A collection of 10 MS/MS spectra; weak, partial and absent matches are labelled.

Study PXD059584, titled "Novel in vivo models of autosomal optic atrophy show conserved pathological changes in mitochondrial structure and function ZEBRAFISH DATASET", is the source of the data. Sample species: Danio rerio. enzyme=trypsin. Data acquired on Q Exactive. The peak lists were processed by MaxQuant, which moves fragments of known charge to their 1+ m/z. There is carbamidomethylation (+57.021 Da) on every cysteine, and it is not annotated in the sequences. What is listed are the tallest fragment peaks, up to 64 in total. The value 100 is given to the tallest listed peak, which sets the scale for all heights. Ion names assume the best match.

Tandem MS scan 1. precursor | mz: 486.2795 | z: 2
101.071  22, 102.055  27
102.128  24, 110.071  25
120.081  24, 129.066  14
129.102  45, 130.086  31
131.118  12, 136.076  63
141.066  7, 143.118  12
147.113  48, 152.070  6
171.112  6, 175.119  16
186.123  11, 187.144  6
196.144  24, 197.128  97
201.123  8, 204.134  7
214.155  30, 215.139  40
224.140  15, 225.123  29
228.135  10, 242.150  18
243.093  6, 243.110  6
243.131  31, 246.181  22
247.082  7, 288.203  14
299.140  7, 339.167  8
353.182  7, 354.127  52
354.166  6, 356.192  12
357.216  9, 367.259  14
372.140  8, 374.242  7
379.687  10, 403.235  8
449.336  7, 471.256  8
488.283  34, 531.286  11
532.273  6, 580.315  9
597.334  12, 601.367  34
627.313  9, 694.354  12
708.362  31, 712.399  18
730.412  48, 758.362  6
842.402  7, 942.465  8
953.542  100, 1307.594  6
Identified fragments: Q immonium 101.071; a1 102.055; y1 175.119; a2 215.139; b2-H2O 225.123; b2 243.131; y2 288.203; b3-H2O 353.182; b3-NH3 354.166; y4-NH3 471.256; y4 488.283; y5 601.367; y6-NH3 712.399
Leading candidate: ELQLAELR (confidence 0.85)
Modified residues: none | Elemental formula: C42H74N12O14 | Matched intensity: 22% | Backbone bonds with an ion: 5 of 7 | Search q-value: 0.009

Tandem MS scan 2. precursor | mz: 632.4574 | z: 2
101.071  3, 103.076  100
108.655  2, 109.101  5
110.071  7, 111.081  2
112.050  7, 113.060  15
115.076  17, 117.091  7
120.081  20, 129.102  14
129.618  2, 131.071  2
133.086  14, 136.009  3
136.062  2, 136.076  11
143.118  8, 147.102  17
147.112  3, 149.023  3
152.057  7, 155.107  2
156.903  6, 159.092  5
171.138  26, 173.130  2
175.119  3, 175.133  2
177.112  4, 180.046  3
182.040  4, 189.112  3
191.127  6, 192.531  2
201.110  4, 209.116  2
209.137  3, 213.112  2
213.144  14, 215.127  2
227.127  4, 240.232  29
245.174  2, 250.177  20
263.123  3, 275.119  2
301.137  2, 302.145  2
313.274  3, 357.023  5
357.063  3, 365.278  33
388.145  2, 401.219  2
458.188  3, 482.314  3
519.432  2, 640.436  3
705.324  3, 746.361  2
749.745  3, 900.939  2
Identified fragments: no assignments
Leading candidate: no reliable match

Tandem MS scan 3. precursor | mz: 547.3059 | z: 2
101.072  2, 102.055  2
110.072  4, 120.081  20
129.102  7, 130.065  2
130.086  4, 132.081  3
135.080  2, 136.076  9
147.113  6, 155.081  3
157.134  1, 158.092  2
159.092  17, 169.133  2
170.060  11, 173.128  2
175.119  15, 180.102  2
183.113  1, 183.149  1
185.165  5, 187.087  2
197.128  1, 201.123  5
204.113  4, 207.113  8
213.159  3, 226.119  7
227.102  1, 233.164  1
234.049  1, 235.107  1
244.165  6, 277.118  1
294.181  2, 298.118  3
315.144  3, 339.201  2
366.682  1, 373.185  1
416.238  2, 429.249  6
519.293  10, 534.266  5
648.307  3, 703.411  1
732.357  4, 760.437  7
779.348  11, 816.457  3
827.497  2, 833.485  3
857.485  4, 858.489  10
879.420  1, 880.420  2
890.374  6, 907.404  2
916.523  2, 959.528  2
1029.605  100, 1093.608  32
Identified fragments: no assignments
Leading candidate: unidentified

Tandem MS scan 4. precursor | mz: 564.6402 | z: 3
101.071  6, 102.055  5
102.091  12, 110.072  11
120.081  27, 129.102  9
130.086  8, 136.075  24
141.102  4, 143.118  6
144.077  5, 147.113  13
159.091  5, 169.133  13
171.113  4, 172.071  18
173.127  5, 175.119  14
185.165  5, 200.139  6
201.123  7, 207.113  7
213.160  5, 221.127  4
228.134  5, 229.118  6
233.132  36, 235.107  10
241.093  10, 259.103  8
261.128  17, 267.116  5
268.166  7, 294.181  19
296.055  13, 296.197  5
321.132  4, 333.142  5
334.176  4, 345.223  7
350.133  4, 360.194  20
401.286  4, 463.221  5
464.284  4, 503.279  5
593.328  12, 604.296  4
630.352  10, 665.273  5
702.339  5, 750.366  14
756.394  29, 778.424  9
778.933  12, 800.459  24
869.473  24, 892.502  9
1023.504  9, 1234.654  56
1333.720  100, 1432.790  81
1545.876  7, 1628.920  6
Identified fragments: Q immonium 101.071; F immonium 120.081; y1-H2O 129.102; y1-NH3 130.086; a2 143.118; y1 147.113; b2 171.113; y2 294.181; y7-NH3^2 360.194; y4 464.284; y8 892.502
Leading candidate: VADQRVMRGNTAVFK (confidence 0.75)

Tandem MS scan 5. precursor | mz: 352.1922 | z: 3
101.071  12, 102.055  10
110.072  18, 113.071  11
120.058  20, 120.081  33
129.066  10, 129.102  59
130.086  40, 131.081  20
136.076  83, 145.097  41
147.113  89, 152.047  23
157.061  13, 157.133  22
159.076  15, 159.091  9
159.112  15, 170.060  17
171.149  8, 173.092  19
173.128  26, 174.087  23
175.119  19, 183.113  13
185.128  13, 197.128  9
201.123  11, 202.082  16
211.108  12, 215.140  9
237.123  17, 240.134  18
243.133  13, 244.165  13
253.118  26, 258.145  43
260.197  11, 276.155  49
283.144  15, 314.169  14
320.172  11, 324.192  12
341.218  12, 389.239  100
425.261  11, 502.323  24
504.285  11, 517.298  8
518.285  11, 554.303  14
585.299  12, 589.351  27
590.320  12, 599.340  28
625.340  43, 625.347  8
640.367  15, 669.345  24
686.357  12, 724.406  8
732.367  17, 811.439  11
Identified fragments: E immonium 102.055; H immonium 110.072; a2 145.097; b2 173.092; y1 175.119; y3 425.261; y4 554.303; y5 625.340; y6 724.406; y7 811.439
Leading candidate: TAASVAEIHR (confidence 0.90)
Modified residues: none | Elemental formula: C44H75N15O15 | Matched intensity: 14% | Backbone bonds with an ion: 7 of 9 | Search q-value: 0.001

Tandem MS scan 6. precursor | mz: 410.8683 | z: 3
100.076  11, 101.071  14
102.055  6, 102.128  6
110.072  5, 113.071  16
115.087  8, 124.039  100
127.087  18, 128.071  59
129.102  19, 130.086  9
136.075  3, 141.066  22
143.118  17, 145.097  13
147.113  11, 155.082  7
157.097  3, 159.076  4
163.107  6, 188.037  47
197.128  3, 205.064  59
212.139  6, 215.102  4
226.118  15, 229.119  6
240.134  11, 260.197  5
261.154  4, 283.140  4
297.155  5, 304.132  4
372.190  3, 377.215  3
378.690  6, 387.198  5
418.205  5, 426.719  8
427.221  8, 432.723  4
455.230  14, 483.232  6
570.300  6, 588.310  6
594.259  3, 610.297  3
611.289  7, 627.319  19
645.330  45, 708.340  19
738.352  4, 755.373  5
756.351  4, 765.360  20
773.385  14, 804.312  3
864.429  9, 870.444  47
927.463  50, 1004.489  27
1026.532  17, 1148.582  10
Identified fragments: no assignments
Leading candidate: unidentified

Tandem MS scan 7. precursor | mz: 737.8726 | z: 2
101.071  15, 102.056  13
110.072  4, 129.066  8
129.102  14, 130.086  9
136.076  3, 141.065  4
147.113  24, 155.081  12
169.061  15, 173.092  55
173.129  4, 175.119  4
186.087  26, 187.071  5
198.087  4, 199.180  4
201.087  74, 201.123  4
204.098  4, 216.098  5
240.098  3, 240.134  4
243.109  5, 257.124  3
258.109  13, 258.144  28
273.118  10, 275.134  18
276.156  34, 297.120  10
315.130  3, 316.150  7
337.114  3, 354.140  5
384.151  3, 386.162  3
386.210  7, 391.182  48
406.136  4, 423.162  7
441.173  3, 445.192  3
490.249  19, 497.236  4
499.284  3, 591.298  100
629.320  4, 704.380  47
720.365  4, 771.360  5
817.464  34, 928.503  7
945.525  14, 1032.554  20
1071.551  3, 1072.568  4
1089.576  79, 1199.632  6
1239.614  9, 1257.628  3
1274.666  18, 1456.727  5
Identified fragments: no assignments
Leading candidate: not identified

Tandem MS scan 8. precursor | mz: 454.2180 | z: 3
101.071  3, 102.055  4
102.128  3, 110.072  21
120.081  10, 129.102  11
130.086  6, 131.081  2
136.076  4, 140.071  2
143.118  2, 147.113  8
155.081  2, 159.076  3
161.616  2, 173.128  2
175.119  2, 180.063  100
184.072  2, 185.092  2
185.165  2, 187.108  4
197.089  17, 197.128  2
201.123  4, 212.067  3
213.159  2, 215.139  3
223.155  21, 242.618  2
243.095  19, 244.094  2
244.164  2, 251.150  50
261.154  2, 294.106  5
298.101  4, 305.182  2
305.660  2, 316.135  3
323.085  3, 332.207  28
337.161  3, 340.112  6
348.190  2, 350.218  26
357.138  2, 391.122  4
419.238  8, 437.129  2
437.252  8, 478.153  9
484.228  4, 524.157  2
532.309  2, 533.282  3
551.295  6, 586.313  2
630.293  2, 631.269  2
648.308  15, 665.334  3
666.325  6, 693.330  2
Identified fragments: no assignments
Leading candidate: no reliable match

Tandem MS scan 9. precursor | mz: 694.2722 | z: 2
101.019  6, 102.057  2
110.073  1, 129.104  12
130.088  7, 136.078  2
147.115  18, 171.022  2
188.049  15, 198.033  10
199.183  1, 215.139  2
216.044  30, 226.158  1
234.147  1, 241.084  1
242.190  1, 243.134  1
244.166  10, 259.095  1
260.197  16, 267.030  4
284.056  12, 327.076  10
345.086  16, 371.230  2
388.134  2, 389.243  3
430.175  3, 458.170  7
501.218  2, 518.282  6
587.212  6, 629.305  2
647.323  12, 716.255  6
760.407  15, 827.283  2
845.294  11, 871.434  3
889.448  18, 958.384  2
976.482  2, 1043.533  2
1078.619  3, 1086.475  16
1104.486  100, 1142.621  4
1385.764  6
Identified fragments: no assignments
Leading candidate: unassigned

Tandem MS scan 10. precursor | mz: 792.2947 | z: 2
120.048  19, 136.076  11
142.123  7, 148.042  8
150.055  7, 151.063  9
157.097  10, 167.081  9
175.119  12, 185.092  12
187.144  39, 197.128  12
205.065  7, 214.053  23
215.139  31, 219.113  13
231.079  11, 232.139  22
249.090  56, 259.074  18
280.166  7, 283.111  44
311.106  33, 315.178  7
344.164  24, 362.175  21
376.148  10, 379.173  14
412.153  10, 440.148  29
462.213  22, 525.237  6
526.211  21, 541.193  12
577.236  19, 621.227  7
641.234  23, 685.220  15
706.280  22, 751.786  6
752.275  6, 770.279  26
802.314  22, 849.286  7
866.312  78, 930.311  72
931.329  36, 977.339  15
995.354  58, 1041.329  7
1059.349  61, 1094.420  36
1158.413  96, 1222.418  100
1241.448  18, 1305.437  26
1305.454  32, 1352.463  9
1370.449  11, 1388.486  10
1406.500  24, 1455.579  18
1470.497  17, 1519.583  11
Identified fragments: no assignments
Leading candidate: unassigned